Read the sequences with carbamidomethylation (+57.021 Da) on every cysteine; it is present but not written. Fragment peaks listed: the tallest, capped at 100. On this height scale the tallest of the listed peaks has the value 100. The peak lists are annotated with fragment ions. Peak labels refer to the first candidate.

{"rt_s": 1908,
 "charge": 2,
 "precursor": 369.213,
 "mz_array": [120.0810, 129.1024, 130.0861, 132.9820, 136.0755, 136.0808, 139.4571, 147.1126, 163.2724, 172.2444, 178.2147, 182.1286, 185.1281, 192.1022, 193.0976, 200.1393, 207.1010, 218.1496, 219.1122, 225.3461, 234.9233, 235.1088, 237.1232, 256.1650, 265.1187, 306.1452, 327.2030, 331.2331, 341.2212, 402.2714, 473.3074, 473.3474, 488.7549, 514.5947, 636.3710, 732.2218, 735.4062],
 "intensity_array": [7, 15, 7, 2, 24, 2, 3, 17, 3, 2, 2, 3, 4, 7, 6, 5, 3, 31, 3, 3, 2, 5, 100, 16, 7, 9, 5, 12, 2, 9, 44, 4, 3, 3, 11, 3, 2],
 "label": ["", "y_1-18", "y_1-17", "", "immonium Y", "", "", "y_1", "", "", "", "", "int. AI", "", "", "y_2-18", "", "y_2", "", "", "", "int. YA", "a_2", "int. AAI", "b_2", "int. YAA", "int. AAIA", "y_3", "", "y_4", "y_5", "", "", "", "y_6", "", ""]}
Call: TYAAIAK [confident, 99%]
Formula: C34H56N8O10
Theoretical neutral mass: 736.4119 Da
From protein: Small ribosomal subunit protein uS5 (LOC113507345, A0A7E5WYR8)
Protein positions: 230-236
Taxon: Trichoplusia ni
Measured neutral mass: 736.411 Da
Peptide ends: one end was not made by the enzyme
Order taken from the database: none

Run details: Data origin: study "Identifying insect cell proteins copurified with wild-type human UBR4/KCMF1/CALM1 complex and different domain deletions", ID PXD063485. Taxonomy: Trichoplusia ni. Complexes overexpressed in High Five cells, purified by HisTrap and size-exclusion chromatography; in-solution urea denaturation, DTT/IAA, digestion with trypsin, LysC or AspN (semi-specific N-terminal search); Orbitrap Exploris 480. Conditions of this sample: strain: High Five cells; material: purified recombinant human UBR4/KCMF1/CALM1 complex with copurified insect proteins; extract: HisTrap affinity and size-exclusion purification. The protease used was trypsin. Which instrument and fragmentation? Orbitrap Exploris 480 and HCD.